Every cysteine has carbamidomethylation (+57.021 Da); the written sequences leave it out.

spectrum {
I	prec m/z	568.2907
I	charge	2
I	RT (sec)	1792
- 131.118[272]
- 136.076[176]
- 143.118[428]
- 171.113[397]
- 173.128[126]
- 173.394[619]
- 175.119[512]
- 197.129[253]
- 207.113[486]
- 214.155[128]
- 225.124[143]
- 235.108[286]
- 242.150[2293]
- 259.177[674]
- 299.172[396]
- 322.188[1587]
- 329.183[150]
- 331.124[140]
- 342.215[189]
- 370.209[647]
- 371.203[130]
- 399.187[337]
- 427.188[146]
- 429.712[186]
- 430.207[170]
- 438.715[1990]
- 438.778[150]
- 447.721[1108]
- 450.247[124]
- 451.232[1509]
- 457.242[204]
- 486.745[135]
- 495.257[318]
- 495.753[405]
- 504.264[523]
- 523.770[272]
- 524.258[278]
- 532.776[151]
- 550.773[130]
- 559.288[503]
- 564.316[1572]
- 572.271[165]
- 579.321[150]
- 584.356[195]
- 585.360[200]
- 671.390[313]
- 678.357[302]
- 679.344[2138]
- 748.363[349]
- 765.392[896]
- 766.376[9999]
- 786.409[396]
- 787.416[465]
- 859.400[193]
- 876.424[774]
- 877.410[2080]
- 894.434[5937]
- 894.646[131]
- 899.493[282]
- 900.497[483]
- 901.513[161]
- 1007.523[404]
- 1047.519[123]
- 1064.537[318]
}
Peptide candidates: {"AGLQSN[Deamidated]IQ[Deamidated]FR": "99%"}
PTMs: deamidation on N6 and deamidation on Q8
Calculated mass: 1134.5669 Da
Explained intensity: 81%
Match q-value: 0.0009
Protein match: non-specific serine/threonine protein kinase (pknB1, A0A0D8FTE6)
Position in protein: 393-402
Protein's organism: Ferrimicrobium acidiphilum
Measured neutral mass: 1134.567 Da
Stretches of unproven order: none
Assigned peaks:
143.118 → internal-GL-28
171.113 → internal-GL
175.119 → y1
214.155 → a3
242.150 → b3
299.172 → internal-GLQ
322.188 → y2
329.183 → internal-LQS
331.124 → internal-QSN[Deamidated]
342.215 → a4
370.209 → b4
438.715 → y7-18^2
447.721 → y7^2
451.232 → y3
457.242 → b5
495.257 → y8-18^2
495.753 → y8-17^2
504.264 → y8^2
523.770 → y9-18^2
524.258 → y9-17^2
532.776 → y9^2
559.288 → precursor-18^2
564.316 → y4
572.271 → b6
679.344 → y5
748.363 → y6-18
766.376 → y6
876.424 → y7-18
877.410 → y7-17
894.434 → y7
1007.523 → y8
1047.519 → y9-17
1064.537 → y9

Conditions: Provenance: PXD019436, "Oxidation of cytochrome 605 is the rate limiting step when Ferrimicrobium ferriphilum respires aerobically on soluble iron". Sample source (organism): Ferrimicrobium acidiphilum DSM 19497. Recorded for this sample: run type: fraction series; strain: DSM 19497; material: cells; fraction: basic reverse phase fraction 06. Digestion: trypsin. Recorded with HCD fragmentation (instrument: Orbitrap Fusion).